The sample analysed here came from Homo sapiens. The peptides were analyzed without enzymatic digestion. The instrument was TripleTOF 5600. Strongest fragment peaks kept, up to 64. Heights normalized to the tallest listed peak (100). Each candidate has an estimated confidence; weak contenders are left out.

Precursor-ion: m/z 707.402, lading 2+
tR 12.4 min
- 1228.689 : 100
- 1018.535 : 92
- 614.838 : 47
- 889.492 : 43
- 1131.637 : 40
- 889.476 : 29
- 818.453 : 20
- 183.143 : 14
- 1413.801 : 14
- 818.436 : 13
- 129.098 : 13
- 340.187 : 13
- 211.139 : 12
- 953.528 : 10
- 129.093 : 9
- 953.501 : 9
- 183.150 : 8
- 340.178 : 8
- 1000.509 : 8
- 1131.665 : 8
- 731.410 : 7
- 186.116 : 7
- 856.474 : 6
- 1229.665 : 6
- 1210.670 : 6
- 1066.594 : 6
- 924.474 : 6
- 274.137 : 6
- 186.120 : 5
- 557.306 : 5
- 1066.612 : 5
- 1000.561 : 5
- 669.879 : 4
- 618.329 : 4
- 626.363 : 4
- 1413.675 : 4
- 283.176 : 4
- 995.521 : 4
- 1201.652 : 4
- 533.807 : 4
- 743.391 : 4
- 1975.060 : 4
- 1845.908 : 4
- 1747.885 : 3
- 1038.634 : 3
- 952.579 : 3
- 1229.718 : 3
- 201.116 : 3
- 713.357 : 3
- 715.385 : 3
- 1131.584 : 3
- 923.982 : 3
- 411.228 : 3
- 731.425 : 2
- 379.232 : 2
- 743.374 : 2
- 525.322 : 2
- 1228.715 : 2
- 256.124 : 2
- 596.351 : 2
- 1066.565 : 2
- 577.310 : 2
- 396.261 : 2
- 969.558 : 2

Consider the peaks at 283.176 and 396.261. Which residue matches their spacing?
Gap of 113.085 observed, consistent with residue mass 113.084 for leucine or isoleucine (L/I).

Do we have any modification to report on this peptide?
No modification to report.

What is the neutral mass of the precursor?
Subtract 1.00728 from the m/z and multiply the result by 2: 1412.789 Da.

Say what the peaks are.
618.33 (y6); 731.41 (y7); 818.44 (y8); 889.48 (y9); 1018.54 (y10); 1131.58 (y11); 1228.69 (y12); 614.84 (y12^2); 186.12 (b2); 283.18 (b3); 396.26 (b4); 525.32 (b5); 596.35 (b6); 952.58 (b9); 626.36 (b12^2); 669.88 (b13^2); 1000.51 (y10-18); 557.31 (y11-18^2); 1210.67 (y12-18); 379.23 (b4-17); 1413.80 (prec); 340.19 (PIE internal); 411.23 (PIEA internal)

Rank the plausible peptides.
GKPIEASIRGELSG (99%)

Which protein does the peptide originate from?
Annexin A6 (ANXA6, P08133), residues 223 to 236.

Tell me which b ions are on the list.
b2, b3, b4, b5, b6, b9, b12 and b13.